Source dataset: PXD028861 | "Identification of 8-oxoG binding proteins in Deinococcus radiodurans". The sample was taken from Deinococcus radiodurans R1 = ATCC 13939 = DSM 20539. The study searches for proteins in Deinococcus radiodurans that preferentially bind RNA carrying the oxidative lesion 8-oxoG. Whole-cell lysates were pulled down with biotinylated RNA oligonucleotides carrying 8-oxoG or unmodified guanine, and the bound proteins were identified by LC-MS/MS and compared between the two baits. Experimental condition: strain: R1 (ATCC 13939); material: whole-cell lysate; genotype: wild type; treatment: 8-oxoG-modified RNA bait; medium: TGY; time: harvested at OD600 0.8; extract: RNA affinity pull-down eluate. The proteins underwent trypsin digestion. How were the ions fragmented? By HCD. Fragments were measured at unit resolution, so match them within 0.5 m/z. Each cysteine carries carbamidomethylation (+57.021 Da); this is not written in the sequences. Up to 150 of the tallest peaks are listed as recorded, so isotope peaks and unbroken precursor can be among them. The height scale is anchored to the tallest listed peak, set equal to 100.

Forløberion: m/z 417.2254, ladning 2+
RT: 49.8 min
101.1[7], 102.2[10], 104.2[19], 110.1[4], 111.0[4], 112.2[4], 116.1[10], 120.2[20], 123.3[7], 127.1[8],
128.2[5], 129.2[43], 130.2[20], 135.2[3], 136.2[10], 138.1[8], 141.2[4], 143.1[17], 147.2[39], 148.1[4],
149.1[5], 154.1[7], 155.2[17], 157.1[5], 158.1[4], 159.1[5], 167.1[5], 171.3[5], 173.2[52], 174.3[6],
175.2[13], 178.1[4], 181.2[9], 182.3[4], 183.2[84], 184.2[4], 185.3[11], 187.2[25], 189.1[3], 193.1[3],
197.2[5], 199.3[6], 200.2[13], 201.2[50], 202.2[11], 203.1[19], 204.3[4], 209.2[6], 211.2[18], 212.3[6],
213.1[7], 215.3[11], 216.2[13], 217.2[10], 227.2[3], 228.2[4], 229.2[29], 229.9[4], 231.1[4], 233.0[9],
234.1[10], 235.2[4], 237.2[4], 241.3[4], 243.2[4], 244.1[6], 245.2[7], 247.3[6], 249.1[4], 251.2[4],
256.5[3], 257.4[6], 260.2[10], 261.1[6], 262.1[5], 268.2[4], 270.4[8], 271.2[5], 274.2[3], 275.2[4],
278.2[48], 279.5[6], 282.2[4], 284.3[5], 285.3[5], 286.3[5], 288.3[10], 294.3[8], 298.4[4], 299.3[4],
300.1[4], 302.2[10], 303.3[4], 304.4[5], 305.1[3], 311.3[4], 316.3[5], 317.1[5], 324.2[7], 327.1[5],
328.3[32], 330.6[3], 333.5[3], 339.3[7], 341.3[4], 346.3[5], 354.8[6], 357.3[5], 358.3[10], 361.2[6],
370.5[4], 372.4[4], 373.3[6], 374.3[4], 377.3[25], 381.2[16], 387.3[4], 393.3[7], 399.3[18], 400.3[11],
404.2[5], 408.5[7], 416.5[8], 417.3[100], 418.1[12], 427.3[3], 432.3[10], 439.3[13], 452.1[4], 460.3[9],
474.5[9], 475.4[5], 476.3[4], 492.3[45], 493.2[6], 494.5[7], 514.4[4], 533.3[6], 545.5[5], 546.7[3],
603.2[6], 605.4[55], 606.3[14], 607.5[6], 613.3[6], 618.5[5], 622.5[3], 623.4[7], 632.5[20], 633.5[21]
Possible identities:
1. EVLDVMK (0.99)
Share of listed intensity explained: 27% | Backbone bonds with an ion: 5 of 6 | Protein's organism: Deinococcus radiodurans | Neutral mass: 832.436 Da
What each peak is:
a1 102.2
M immonium 104.2
y1-18 129.2
y1 147.2
a2 201.2
b2-18 211.2
b2 229.2
y2 278.2
b3-18 324.2
y3 377.3
p-18^2 408.5
b4-18 439.3
y4 492.3
y4+i 493.2
y5 605.4
y5+i 606.3